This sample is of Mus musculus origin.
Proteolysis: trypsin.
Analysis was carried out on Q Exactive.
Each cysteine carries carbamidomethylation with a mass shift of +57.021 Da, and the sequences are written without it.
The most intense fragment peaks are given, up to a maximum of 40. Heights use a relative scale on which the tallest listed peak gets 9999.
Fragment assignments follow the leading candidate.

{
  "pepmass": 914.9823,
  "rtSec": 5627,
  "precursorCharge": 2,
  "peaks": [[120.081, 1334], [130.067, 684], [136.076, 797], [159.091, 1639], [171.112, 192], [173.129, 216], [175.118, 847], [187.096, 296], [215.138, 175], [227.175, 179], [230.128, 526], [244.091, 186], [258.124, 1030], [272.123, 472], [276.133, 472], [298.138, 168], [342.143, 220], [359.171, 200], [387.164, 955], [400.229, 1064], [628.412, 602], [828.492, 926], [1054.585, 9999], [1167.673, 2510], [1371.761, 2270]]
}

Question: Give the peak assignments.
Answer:
| m/z | ion |
|---|---|
| 120.081 | immonium F |
| 159.091 | immonium W |
| 175.118 | y1 |
| 227.175 | internal LL |
| 230.128 | a2 |
| 258.124 | b2 |
| 272.123 | internal AEA |
| 276.133 | internal AGF |
| 298.138 | internal PEA |
| 359.171 | a3 |
| 387.164 | b3 |
| 628.412 | y5 |
| 828.492 | y7 |
| 1054.585 | y9 |
| 1167.673 | y10 |
| 1371.761 | y12 |

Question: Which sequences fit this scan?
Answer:
  WAEAGFLPEAELLNLR, 0.99

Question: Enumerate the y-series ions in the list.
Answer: y1, y5, y7, y9, y10 and y12.

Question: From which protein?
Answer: Transketolase (Tkt, P40142), residues 86 to 101.